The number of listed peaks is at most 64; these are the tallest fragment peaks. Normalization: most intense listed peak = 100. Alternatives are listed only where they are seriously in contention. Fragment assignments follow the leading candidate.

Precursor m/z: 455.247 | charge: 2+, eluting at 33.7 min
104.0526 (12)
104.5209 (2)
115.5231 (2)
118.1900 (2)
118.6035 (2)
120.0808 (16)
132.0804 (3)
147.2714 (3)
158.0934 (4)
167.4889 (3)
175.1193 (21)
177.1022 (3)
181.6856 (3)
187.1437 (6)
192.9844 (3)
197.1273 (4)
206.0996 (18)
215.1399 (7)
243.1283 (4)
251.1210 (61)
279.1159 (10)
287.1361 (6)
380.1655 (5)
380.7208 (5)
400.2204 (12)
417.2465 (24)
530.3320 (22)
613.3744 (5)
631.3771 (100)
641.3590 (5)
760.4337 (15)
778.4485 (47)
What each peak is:
imm M 104.0526
imm F 120.0808
y1-NH3 158.0934
y1 175.1193
int TI-CO 187.1437
int TI-H2O 197.1273
int TI 215.1399
a2 251.1210
b2 279.1159
y2-NH3 287.1361
b3 380.1655
y6-H2O²⁺ 380.7208
y3-NH3 400.2204
y3 417.2465
y4 530.3320
y5-H2O 613.3744
y5 631.3771
y6-H2O 760.4337
y6 778.4485
Match: MFTILER
Chance of being right: 99%
Also possible: none
Molecular formula: C41H68N10O11S; Calculated mass: 908.4790 Da; Share of listed intensity explained: 87%; Bond coverage: 5 of 6; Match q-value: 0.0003; Protein match: Exocyst complex component 3 (EXOC3, O60645); Organism: Homo sapiens; Residues the ladder does not order: L5-E6

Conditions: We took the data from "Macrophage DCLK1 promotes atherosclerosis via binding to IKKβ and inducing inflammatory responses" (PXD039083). Sample from Homo sapiens. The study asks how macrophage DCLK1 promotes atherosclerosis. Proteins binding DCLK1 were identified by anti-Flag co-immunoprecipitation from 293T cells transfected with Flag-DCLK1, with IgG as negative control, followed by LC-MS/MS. Experimental condition: strain: HEK293T; material: cell lysate immunoprecipitate; genotype: Flag-DCLK1 overexpression; extract: co-immunoprecipitation. Digestion enzyme: trypsin. Precursors were fragmented using HCD; instrument: Q Exactive Plus.